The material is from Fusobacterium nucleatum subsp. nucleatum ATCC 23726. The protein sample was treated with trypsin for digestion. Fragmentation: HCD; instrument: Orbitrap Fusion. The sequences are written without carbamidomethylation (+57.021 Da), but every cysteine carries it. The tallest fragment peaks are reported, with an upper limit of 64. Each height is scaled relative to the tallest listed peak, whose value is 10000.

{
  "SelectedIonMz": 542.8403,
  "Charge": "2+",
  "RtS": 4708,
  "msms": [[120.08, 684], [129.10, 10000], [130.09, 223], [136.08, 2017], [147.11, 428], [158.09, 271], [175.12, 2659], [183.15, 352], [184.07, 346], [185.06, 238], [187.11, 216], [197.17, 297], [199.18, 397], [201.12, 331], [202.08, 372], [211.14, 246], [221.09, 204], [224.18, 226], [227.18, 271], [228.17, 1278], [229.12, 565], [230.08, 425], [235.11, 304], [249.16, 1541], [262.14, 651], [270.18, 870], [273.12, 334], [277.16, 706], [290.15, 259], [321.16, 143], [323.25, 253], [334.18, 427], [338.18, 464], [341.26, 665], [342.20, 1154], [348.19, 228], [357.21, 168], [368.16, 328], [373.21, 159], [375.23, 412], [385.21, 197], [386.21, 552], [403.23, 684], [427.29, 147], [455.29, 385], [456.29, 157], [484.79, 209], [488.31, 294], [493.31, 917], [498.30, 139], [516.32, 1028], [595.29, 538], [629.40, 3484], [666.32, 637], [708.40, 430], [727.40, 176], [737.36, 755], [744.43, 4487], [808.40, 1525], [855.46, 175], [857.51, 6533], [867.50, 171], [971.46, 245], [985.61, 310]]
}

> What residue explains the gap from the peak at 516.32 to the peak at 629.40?
The residue mass of leucine or isoleucine (L/I) is 113.08, which matches the gap of 113.08.

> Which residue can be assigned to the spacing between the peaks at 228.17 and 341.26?
The gap equals 113.09 and corresponds to leucine or isoleucine (L/I), which has a residue mass of 113.08.

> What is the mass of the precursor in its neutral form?
A neutral mass of 1083.666 Da follows from (m/z − 1.00728) × 2.

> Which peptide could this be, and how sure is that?
VKIDLILDR (0.99)

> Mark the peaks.
158.09 -> y1-NH3+ | 175.12 -> y1+ | 199.18 -> LI-CO internal | 201.12 -> ID-CO internal | 211.14 -> b2-NH3+ | 227.18 -> LI internal | 228.17 -> b2+ | 229.12 -> ID internal | 273.12 -> y2-NH3+ | 290.15 -> y2+ | 323.25 -> b3-H2O+ | 341.26 -> b3+ | 342.20 -> IDL internal | 357.21 -> KID internal | 386.21 -> y3-NH3+ | 403.23 -> y3+ | 455.29 -> IDLI internal | 456.29 -> b4+ | 484.79 -> y8-NH3++ | 493.31 -> y8++ | 516.32 -> y4+ | 629.40 -> y5+ | 727.40 -> y6-NH3+ | 744.43 -> y6+ | 857.51 -> y7+ | 985.61 -> y8+
Apparently also in the isolation window: NDFGYLIDK (2+, m/z 542.77): 147.11 -> y1+ | 230.08 -> b2+ | 262.14 -> y2+ | 375.23 -> y3+ | 488.31 -> y4+ | 708.40 -> y6+ | 855.46 -> y7+